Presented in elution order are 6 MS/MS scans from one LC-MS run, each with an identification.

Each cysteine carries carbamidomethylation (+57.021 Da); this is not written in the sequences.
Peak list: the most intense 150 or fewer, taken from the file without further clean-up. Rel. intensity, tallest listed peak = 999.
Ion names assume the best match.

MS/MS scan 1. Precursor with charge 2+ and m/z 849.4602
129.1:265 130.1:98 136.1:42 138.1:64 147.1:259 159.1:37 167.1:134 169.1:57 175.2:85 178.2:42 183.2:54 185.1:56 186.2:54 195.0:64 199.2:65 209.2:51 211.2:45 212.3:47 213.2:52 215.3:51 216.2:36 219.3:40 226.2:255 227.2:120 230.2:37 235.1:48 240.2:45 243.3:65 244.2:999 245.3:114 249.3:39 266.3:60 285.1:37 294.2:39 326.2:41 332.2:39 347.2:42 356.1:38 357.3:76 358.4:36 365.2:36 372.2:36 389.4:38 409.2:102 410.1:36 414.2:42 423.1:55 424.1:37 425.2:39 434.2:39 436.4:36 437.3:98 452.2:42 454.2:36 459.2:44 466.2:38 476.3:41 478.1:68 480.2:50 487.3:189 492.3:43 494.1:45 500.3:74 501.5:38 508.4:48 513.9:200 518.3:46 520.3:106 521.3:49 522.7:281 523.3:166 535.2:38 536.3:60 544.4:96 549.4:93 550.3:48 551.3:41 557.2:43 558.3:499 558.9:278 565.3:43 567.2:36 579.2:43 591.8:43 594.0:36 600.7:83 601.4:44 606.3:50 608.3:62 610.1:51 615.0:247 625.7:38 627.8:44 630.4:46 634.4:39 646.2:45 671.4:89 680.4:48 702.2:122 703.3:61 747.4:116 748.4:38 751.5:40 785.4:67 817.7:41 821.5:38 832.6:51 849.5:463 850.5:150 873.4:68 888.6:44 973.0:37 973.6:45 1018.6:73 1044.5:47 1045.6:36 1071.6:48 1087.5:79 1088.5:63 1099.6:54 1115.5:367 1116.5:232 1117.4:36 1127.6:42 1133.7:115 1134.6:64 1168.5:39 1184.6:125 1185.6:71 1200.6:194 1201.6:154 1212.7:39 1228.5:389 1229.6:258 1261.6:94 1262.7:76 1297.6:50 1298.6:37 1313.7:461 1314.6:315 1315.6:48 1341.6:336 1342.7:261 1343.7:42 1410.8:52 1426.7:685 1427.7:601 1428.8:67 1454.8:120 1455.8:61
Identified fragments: 129.1 (y1-18); 147.1 (y1); 243.3 (b2); 244.2 (y2); 357.3 (y3); 409.2 (a4); 437.3 (b4); 487.3 (b9^2); 522.7 (b10^2); 558.3 (b11^2 or y11-18^2); 565.3 (b5); 615.0 (b12^2); 671.4 (b13^2); 702.2 (b6); 703.3 (b6 isotope); 1044.5 (b10); 1045.6 (b10 isotope); 1087.5 (a11); 1115.5 (b11); 1116.5 (b11 isotope); 1133.7 (y11); 1134.6 (y11 isotope); 1200.6 (a12); 1228.5 (b12); 1229.6 (b12 isotope); 1261.6 (y12); 1262.7 (y12 isotope); 1313.7 (a13); 1341.6 (b13); 1342.7 (b13 isotope); 1426.7 (a14); 1454.8 (b14)
Proposed sequence: IEGHQDAVTAALLIPK + a sodium ion in place of a proton (+21.982 Da) (site open)
ID confidence: probable
Other possibilities: none in contention
Measured neutral mass: 1696.906 Da

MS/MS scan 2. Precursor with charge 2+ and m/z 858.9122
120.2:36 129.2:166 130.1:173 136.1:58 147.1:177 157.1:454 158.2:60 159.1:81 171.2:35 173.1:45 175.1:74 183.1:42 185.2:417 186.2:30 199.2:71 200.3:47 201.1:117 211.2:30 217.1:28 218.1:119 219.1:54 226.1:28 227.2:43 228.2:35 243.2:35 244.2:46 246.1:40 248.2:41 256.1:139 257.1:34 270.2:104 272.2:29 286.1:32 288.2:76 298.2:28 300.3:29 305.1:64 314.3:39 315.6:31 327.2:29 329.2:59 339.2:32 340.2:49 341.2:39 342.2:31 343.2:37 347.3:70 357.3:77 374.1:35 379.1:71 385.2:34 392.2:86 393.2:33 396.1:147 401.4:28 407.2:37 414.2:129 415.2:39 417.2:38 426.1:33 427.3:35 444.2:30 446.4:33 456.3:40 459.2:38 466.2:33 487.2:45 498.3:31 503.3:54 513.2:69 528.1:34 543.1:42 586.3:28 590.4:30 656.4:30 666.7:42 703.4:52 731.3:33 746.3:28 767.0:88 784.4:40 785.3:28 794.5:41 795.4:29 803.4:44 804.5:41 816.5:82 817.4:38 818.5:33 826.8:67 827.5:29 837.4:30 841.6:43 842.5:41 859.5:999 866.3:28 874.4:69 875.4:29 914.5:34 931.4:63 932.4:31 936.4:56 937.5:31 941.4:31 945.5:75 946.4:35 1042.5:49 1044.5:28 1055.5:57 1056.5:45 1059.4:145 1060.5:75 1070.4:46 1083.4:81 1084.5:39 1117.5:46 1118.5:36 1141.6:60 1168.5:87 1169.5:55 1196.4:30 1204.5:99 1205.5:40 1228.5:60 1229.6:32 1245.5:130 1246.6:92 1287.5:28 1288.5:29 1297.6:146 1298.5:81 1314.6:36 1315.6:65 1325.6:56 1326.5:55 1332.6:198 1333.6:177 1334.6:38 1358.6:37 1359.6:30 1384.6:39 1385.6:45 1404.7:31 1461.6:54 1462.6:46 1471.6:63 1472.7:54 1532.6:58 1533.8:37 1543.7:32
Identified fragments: 120.2 (imm F); 129.2 (y1-18); 130.1 (y1-17); 147.1 (y1); 157.1 (a2); 159.1 (imm W); 185.2 (b2); 201.1 (y2-17); 218.1 (y2); 256.1 (b3); 288.2 (y3-17); 305.1 (y3); 357.3 (a4); 374.1 (y4-18); 385.2 (b4); 392.2 (y4); 444.2 (a5); 543.1 (y5); 656.4 (y6); 731.3 (y13^2); 767.0 (y14^2); 803.4 (y7); 874.4 (y8); 875.4 (y8 isotope); 914.5 (b9); 945.5 (y9); 946.4 (y9 isotope); 1042.5 (y10-17); 1044.5 (b10-17); 1059.4 (y10); 1060.5 (y10 isotope); 1228.5 (y11-17); 1229.6 (y11-17 isotope); 1245.5 (y11); 1246.6 (y11 isotope); 1297.6 (a12); 1314.6 (y12-18); 1315.6 (y12-17); 1325.6 (b12); 1326.5 (b12 isotope); 1332.6 (y12); 1333.6 (y12 isotope); 1384.6 (a13); 1461.6 (y13); 1462.6 (y13 isotope); 1532.6 (y14)
Proposed sequence: ALAESWNAAFLESSAK with a sodium ion in place of a proton (+21.982 Da); the site is not settled
ID confidence: probable
Other possibilities: none in contention
Measured neutral mass: 1715.810 Da

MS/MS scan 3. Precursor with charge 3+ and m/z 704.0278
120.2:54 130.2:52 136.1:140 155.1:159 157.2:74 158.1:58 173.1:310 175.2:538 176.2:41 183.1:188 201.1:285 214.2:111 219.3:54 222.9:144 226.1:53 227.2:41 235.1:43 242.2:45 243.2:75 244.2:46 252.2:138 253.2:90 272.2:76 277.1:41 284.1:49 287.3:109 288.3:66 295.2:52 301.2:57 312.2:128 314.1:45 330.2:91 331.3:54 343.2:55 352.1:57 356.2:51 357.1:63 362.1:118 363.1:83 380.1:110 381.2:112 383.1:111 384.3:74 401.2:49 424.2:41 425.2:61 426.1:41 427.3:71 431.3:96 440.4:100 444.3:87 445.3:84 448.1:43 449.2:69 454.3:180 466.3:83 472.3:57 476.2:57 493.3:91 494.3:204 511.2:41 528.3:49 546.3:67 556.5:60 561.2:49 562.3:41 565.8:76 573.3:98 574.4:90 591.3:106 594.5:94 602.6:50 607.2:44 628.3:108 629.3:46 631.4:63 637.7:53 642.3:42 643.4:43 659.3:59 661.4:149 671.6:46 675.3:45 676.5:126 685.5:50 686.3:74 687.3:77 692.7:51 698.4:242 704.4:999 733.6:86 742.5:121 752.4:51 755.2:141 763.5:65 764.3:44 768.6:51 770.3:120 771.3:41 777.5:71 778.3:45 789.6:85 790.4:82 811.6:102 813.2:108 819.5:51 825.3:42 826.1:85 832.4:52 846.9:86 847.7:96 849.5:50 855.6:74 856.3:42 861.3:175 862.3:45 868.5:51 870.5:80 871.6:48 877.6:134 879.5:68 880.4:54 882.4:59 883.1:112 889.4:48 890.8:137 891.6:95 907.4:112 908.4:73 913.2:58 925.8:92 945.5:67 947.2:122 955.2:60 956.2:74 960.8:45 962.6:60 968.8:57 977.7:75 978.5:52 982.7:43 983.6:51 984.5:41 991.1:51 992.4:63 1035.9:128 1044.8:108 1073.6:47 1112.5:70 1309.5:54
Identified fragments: 120.2 (imm F); 136.1 (imm Y); 173.1 (a2); 175.2 (y1); 183.1 (b2-18); 201.1 (b2); 352.1 (b3); 444.3 (y3); 454.3 (b8^2); 494.3 (b5); 511.2 (b9^2); 573.3 (y4); 602.6 (y9^2); 607.2 (b6); 698.4 (precursor-18^3); 770.3 (b7); 771.3 (b7 isotope); 849.5 (y6); 907.4 (b8); 908.4 (b8 isotope); 962.6 (y7); 991.1 (y16^2)
Proposed sequence: EAEAAIYHLQLFEELRR, carrying a sodium ion in place of a proton (+21.982 Da) at an undetermined site
ID confidence: probable
Other possibilities: none in contention
Measured neutral mass: 2109.062 Da

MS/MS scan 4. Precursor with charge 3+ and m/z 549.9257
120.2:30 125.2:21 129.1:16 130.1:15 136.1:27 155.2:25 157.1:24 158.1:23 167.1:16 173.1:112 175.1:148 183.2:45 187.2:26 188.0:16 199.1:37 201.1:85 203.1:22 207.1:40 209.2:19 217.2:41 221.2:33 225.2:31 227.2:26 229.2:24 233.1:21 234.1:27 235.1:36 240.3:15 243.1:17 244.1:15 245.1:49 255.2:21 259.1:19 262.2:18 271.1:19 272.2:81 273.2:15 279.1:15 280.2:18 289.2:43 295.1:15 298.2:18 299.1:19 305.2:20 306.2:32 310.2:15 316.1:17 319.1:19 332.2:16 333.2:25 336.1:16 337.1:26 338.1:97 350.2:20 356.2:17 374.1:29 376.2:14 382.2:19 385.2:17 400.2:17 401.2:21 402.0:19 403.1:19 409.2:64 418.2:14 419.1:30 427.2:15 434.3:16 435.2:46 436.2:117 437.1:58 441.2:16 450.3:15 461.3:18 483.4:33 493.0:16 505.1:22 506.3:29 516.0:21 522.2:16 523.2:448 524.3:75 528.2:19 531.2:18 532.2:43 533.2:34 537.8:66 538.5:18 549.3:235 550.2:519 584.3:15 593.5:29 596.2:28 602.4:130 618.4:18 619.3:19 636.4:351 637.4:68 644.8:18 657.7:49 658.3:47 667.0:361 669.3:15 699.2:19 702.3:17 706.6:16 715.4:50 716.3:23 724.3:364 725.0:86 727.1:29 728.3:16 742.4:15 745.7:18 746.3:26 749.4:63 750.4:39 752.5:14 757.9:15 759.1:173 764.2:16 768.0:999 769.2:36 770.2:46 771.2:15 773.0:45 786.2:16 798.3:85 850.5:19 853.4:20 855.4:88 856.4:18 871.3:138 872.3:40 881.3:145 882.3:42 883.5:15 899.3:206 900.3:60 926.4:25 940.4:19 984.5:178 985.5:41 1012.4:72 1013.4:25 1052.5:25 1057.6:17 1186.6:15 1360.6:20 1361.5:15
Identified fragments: 120.2 (imm F); 157.1 (y1-18); 173.1 (a2); 175.1 (y1); 201.1 (b2); 272.2 (y2-17); 289.2 (y2); 436.2 (y3); 523.2 (y4); 524.3 (y4 isotope); 596.2 (b5); 636.4 (y5); 637.4 (y5 isotope); 667.0 (y11^2); 724.3 (y12^2); 749.4 (y6); 750.4 (y6 isotope); 759.1 (y13-18^2); 768.0 (y13^2); 798.3 (b7); 871.3 (a8); 881.3 (b8-18); 882.3 (b8-18 isotope); 899.3 (b8); 900.3 (b8 isotope); 984.5 (a9); 1012.4 (b9); 1013.4 (b9 isotope); 1052.5 (y9)
Proposed sequence: LSDEEMATILSFNR, carrying a sodium ion in place of a proton (+21.982 Da) at an undetermined site
ID confidence: probable
Other possibilities: none in contention
Measured neutral mass: 1646.755 Da

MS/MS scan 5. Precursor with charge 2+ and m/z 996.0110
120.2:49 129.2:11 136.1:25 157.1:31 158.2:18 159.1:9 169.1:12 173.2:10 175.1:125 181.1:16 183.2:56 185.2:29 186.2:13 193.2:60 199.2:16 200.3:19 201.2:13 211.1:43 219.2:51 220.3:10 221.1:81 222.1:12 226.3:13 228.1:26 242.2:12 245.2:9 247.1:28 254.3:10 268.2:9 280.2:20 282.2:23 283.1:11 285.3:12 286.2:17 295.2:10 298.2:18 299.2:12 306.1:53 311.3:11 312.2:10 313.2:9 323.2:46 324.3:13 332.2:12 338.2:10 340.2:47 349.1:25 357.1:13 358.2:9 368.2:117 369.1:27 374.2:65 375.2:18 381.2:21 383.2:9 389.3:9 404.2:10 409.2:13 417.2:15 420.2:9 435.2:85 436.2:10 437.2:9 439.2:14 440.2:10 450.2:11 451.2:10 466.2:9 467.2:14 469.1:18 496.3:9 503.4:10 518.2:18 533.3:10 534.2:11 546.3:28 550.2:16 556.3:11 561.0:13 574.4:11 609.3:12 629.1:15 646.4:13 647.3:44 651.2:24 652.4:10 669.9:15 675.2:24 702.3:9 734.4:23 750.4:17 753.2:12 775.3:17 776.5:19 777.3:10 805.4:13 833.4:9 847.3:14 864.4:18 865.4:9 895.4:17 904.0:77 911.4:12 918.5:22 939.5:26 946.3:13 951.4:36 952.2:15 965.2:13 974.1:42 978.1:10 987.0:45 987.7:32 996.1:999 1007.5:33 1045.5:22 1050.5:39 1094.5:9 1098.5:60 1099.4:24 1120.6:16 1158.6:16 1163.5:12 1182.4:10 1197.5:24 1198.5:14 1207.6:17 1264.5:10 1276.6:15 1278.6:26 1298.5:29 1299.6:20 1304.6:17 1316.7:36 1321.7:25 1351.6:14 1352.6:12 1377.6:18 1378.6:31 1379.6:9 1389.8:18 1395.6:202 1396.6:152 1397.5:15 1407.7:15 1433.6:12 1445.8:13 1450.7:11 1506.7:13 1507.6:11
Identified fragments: 120.2 (imm F); 175.1 (y1); 185.2 (b2); 254.3 (a3); 282.2 (b3); 286.2 (y2-17); 374.2 (y3); 375.2 (y3 isotope); 503.4 (y4); 518.2 (a5); 546.3 (b5); 556.3 (y5-18); 574.4 (y5); 647.3 (a6); 675.2 (b6); 805.4 (a8); 833.4 (b8); 904.0 (y16^2); 939.5 (y17^2); 987.0 (precursor-18^2); 1045.5 (y9); 1158.6 (y10); 1304.6 (b12); 1316.7 (y12); 1445.8 (y13)
Proposed sequence: IAPLEEGTLPFNLAEAQR + a sodium ion in place of a proton (+21.982 Da) (site open)
ID confidence: probable
Other possibilities: none in contention
Measured neutral mass: 1990.007 Da

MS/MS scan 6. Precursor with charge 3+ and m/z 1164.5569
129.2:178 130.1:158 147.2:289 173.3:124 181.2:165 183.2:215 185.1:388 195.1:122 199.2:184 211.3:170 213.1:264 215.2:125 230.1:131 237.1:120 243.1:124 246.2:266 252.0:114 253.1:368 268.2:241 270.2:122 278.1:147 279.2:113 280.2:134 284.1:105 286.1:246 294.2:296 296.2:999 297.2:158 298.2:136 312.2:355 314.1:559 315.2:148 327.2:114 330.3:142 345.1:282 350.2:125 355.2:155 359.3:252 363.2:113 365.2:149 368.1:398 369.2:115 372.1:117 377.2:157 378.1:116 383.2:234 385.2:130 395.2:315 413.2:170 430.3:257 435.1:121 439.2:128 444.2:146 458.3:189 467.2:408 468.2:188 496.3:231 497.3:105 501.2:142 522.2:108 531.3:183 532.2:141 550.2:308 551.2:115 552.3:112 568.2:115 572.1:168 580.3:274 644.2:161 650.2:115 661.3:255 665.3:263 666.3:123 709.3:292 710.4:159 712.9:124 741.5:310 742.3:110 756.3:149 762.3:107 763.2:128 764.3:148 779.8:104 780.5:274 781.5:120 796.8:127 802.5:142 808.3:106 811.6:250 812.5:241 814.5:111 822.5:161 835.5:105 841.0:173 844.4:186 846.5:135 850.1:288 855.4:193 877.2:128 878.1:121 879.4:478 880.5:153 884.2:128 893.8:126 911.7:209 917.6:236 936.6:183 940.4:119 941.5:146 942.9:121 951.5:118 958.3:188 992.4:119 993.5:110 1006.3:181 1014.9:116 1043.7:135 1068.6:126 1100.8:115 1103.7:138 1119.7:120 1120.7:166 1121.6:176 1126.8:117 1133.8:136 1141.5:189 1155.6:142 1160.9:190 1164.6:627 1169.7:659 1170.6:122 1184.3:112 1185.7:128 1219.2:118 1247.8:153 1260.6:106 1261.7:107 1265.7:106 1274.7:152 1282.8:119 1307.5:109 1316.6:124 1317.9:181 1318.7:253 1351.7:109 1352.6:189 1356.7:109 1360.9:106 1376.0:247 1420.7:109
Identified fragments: 147.2 (y1); 185.1 (a2); 195.1 (b2-18); 213.1 (b2); 246.2 (y2); 286.1 (a3); 296.2 (b3-18); 314.1 (b3); 359.3 (y3); 395.2 (b4-18); 413.2 (b4); 430.3 (y4); 531.3 (y5); 550.2 (b5); 551.2 (b5 isotope); 665.3 (b6); 666.3 (b6 isotope); 741.5 (y7); 742.3 (y7 isotope); 762.3 (b7-18); 812.5 (y8); 877.2 (y15^2); 879.4 (b8); 880.5 (b8 isotope); 941.5 (y16^2); 992.4 (b9); 1103.7 (y10); 1185.7 (y20^2 or b20-18^2); 1274.7 (b21^2); 1351.7 (y12-18); 1352.6 (y12-17)
Proposed sequence: DPTVHDDVLELEMDELNRHECMAPLTALVK picked at isotope +1
ID confidence: probable
Other possibilities: none in contention
Modified residues: only the fixed ones; Elemental formula: C148H240N40O51S3; Monoisotopic mass: 3489.6578 Da; Backbone bonds with an ion: 18 of 29; Measured neutral mass: 3490.649 Da (M+1 peak)

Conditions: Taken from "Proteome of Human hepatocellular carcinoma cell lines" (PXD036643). The sample is from Homo sapiens. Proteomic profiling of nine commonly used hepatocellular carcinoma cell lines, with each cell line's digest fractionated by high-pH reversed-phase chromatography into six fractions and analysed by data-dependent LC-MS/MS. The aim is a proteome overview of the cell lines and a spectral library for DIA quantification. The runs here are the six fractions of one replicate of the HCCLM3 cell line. Sample conditions: run type: fraction series; strain: HCCLM3; material: cultured cells; health: hepatocellular carcinoma; medium: DMEM with 10% fetal bovine serum; extract: whole-cell lysate tryptic peptides, high-pH reversed-phase fractionated; fraction: 5. Digestion of the proteins employed trypsin. Tandem mass spectra were obtained on Q Exactive HF by means of HCD fragmentation. Fragment tolerance: 0.5 m/z.